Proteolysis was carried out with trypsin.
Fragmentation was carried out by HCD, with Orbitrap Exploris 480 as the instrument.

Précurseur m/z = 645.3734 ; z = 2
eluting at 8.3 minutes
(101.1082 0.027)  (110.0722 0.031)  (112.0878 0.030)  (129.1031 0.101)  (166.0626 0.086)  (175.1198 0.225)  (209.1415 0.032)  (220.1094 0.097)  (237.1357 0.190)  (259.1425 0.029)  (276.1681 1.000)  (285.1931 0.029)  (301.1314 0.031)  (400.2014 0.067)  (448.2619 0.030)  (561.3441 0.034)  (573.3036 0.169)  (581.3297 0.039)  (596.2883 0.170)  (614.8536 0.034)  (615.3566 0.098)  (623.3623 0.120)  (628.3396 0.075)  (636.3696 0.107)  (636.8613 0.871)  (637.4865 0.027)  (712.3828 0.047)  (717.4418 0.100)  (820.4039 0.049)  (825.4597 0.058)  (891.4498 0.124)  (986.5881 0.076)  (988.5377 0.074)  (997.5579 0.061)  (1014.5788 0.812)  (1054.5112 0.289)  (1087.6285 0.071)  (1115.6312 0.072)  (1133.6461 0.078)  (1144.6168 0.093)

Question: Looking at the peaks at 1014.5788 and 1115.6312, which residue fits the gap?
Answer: They sit 101.0524 apart, and that matches threonine (T) (residue mass 101.0477).

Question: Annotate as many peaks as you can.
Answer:
* 175.1198 = y1
* 276.1681 = y2
* 573.3036 = y5
* 581.3297 = y10^2
* 285.1931 = b3
* 448.2619 = b4
* 561.3441 = b5
* 717.4418 = b6
* 1014.5788 = b9
* 1115.6312 = b10
* 259.1425 = y2-17
* 712.3828 = y6-17
* 825.4597 = y7-17
* 988.5377 = y8-17
* 1144.6168 = y10-17
* 997.5579 = b9-17
* 101.1082 = a1
* 986.5881 = a9
* 1087.6285 = a10
* 636.3696 = precursor-18^2
* 636.8613 = precursor-17^2
* 112.0878 = R-17 immonium

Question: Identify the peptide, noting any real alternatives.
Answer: KGVYLRPAETR
Probability correct: 99%
Other candidates: -

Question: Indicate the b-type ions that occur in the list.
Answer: b3, b4, b5, b6, b9 and b10.

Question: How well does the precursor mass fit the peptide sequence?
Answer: The deviation from the calculated m/z of 645.3699 is +5.5 ppm.